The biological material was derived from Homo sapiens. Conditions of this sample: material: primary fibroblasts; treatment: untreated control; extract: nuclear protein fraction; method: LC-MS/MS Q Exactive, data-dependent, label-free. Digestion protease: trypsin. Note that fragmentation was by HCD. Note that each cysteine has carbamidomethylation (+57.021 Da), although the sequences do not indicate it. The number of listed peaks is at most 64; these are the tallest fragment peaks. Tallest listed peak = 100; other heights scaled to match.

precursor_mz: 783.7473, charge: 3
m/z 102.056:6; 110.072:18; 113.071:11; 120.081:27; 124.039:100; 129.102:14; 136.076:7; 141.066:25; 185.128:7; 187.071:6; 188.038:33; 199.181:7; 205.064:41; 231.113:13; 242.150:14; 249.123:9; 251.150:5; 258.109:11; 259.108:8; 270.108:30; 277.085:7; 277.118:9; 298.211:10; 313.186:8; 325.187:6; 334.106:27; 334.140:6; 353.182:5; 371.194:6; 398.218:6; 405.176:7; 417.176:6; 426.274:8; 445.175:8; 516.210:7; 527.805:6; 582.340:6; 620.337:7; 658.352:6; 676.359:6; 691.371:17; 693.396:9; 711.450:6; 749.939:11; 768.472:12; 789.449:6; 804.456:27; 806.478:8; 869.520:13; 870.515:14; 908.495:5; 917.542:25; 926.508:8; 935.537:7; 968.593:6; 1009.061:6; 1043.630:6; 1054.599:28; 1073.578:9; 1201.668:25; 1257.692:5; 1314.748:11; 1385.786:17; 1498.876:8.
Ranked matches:
1. GM[Oxidation]EFEGAIIALFHLLATRTDK, near certain, 99%
Modified residues: oxidation on M2 | Formula: C106H169N27O31S | Theoretical neutral mass: 2348.2199 Da | Explained intensity: 57% | Bonds covered: 13 of 20 | Protein match: Protein transport protein Sec61 subunit alpha isoform 1 (SEC61A1, P61619) | Precursor neutral mass: 2348.220 Da | Order not shown by the fragments: G1-M2, F4-E5, G6-A7, T17-K21
Peak assignments: b2 = 205.064 | b3-CH4SO = 270.108 | y9 = 1054.599 | immonium F = 120.081 | b3 = 334.106 | y7 = 804.456 | y10 = 1201.668 | b2-CH4SO = 141.066 | y8 = 917.542 | immonium H = 110.072 | y6 = 691.371 | y12 = 1385.786 | internal-GAI = 242.150 | y16++ = 870.515 | y1-H2O = 129.102 | internal-EGA = 258.109 | y13++ = 749.939 | y11 = 1314.748 | internal-AII = 298.211 | y12++ = 693.396 | y14++ = 806.478 | y17-NH3++ = 926.508 | y13 = 1498.876 | internal-FEGA = 405.176 | y5 = 620.337 | immonium E = 102.056 | internal-EGAI = 371.194 | b4-CH4SO = 417.176 | internal-FEG = 334.140 | y9++ = 527.805 | internal-LFH = 398.218